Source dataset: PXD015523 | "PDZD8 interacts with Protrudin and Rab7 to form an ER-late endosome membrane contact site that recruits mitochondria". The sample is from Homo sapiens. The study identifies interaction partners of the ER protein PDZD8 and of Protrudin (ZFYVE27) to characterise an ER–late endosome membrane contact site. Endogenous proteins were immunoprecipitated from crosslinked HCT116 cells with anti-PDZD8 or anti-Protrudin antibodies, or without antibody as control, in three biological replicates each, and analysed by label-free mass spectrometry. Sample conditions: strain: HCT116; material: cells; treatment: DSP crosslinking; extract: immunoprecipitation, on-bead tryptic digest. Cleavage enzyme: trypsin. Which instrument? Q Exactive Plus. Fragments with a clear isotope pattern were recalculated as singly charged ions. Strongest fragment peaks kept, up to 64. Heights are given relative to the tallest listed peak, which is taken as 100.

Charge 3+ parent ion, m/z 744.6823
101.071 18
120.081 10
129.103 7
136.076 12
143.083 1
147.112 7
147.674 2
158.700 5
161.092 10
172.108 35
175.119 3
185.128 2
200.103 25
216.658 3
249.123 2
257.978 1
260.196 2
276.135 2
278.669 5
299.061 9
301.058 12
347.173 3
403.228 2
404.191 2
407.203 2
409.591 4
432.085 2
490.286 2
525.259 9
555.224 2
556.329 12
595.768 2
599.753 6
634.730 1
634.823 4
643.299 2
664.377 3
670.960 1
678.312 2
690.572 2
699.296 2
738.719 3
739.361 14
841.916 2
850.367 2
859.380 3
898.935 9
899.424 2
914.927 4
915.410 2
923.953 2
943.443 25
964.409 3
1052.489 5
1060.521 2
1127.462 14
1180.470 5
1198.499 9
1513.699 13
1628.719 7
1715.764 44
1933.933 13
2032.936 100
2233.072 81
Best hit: (+57.02)-AAFGISDSYVDGSSFDPQRR
Posterior probability: 80%
Also possible: something else (20%)
Precursor neutral mass: 2231.025 Da
Annotated peaks:
101.071 18 a1
120.081 10 immonium F
129.103 7 none
136.076 12 immonium Y
143.083 1 none
147.112 7 none
147.674 2 none
158.700 5 none
161.092 10 none
172.108 35 a2
175.119 3 y1
185.128 2 none
200.103 25 b2
216.658 3 none
249.123 2 none
257.978 1 none
260.196 2 none
276.135 2 internal AFG
278.669 5 y4(2+)
299.061 9 none
301.058 12 none
347.173 3 b3
403.228 2 none
404.191 2 b4
407.203 2 none
409.591 4 none
432.085 2 none
490.286 2 none
525.259 9 y9(2+)
555.224 2 none
556.329 12 y4
595.768 2 none
599.753 6 none
634.730 1 none
634.823 4 none
643.299 2 none
664.377 3 none
670.960 1 none
678.312 2 y18(3+)
690.572 2 none
699.296 2 none
738.719 3 none
739.361 14 none
841.916 2 none
850.367 2 none
859.380 3 none
898.935 9 none
899.424 2 none
914.927 4 y16(2+)
915.410 2 none
923.953 2 none
943.443 25 y17(2+)
964.409 3 none
1052.489 5 y19(2+)
1060.521 2 none
1127.462 14 none
1180.470 5 none
1198.499 9 none
1513.699 13 y13
1628.719 7 y14
1715.764 44 y15
1933.933 13 none
2032.936 100 y18
2233.072 81 none